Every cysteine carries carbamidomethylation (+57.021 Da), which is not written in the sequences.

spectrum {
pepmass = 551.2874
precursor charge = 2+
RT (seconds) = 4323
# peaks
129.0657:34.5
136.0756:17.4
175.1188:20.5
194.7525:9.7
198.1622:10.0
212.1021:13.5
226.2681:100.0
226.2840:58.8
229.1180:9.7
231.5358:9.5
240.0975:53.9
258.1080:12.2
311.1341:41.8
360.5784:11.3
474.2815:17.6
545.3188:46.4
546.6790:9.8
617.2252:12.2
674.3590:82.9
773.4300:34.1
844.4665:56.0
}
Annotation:
- y(1) +R, 175.1188
- y(3) +WL, 474.2815
- y(4) +A, 545.3188
- y(5) +E, 674.3590
- y(6) +V, 773.4300
- y(7) +A, 844.4665
- b(2) +EQ, 258.1080
- b(2)-H2O, 240.0975
- b(3)-H2O, 311.1341
- VE internal, 229.1180
Proposed peptides:
1. EQAVEAWLR (99%)
Modifications: none
Matched intensity: 57%
Backbone bonds with an ion: 6 of 8
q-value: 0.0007
Residues the ladder does not order: E1-Q2, W7-L8

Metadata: The study's record names Synechocystis sp. PCC 6803 and Chlamydomonas reinhardtii. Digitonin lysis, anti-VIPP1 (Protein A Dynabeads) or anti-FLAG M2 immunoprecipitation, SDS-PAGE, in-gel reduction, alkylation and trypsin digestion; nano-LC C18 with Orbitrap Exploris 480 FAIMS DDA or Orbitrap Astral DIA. Sample conditions: extract: co-immunoprecipitation eluate, in-gel trypsin digest. enzyme=trypsin. Precursors were fragmented using HCD.